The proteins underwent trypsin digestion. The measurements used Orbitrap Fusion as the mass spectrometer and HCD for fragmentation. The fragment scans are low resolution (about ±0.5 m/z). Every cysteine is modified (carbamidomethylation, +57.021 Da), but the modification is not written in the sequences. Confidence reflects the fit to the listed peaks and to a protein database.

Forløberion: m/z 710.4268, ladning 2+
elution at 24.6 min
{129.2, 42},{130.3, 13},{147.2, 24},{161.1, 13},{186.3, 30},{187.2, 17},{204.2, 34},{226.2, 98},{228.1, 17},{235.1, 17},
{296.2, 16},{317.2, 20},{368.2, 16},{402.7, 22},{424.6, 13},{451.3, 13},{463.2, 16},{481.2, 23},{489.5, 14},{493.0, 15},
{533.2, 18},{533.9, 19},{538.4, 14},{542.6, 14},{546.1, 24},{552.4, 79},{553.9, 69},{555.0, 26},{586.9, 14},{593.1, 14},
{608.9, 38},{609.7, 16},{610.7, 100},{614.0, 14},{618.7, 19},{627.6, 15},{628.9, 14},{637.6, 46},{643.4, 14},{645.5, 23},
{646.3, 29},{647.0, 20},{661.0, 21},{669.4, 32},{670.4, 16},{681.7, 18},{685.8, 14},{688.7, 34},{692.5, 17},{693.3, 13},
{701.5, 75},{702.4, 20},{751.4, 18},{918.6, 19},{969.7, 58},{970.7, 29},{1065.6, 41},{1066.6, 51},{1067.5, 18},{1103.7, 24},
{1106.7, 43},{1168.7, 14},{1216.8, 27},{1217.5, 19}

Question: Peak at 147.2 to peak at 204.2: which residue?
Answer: The peaks are 57.0 apart, matching glycine (G) with residue mass 57.0.

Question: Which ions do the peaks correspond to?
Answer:
129.2	y1-H2O
147.2	y1
204.2	y2
296.2	b3-H2O
317.2	y3
451.3	b4
538.4	b5
552.4	b11++
553.9	y11++
608.9	b12++
610.7	y12++
637.6	b13++
661.0	y13++
669.4	y7
670.4	y7 13C
701.5	parent-H2O++
751.4	b7
969.7	y10
970.7	y10 13C
1103.7	b11
1106.7	y11
1216.8	b12

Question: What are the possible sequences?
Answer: VTIHSGRPGVVIGK - 0.99

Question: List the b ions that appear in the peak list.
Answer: b4, b5, b7, b11, b12 and b13.

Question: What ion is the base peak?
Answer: The peak at m/z 610.7 comes from y12++, that is, the last 12 residues (IHSGRPGVVIGK), charge 2+.

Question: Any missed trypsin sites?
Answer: No missed sites.

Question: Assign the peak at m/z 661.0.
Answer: Ion y13++ is the peak at m/z 661.0: the last 13 residues (TIHSGRPGVVIGK), charge 2+.